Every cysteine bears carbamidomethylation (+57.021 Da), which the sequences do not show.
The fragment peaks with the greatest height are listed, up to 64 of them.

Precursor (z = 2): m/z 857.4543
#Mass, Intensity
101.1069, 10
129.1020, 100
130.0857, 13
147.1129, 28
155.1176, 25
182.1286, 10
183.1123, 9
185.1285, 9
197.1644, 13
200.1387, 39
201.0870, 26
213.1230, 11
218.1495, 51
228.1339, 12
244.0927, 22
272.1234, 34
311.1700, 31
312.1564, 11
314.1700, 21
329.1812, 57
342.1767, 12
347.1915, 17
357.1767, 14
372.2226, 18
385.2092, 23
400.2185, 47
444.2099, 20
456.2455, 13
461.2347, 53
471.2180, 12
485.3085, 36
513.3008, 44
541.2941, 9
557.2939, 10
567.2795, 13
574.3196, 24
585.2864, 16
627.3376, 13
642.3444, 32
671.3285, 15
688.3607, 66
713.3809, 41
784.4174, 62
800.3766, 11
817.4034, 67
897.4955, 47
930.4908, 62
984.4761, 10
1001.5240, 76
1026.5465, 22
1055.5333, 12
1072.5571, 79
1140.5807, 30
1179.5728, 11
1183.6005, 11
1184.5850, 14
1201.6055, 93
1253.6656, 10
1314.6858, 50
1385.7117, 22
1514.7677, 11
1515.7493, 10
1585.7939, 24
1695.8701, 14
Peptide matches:
1. KAEALEAAIENLNEAK - 0.99
PTMs: none; Elemental formula: C73H124N20O27; Calculated mass: 1712.8945 Da; Precursor error: -0.3 ppm; Cleavages seen: 15 of 15; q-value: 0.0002; Order not shown by the fragments: none
What each peak is: 129.1020 -> y1-H2O; 1201.6055 -> y11; 1072.5571 -> y10; 1001.5240 -> y9; 817.4034 -> y7; 688.3607 -> y6; 930.4908 -> y8; 784.4174 -> b8; 329.1812 -> b3; 461.2347 -> y4; 218.1495 -> y2; 1314.6858 -> y12; 897.4955 -> b9; 400.2185 -> b4; 513.3008 -> b5; 713.3809 -> b7; 200.1387 -> b2; 485.3085 -> a5; 272.1234 -> internal AEA; 642.3444 -> b6; 311.1700 -> b3-H2O; 1140.5807 -> b11; 147.1129 -> y1; 201.0870 -> internal AE; 1585.7939 -> y15; 574.3196 -> y5; 385.2092 -> internal AEAL; 244.0927 -> internal EN; 1026.5465 -> b10; 1385.7117 -> y13; 314.1700 -> internal EAL; 444.2099 -> y4-NH3; 372.2226 -> a4; 347.1915 -> y3; 671.3285 -> y6-NH3; 1184.5850 -> y11-NH3; 357.1767 -> internal IEN; 627.3376 -> b12(2+); 130.0857 -> y1-NH3; 228.1339 -> internal NL; 1055.5333 -> y10-NH3; 471.2180 -> internal ENLN; 342.1767 -> internal NLN; 312.1564 -> b3-NH3; 800.3766 -> y7-NH3; 1514.7677 -> y14; 1183.6005 -> y11-H2O; 1253.6656 -> b12; 101.1069 -> a1; 182.1286 -> b2-H2O; 557.2939 -> y5-NH3; 183.1123 -> b2-NH3; 185.1285 -> internal AL

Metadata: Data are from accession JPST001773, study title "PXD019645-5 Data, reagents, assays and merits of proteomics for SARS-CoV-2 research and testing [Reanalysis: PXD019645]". Protease used: trypsin. Spectra were acquired on Orbitrap Fusion Lumos.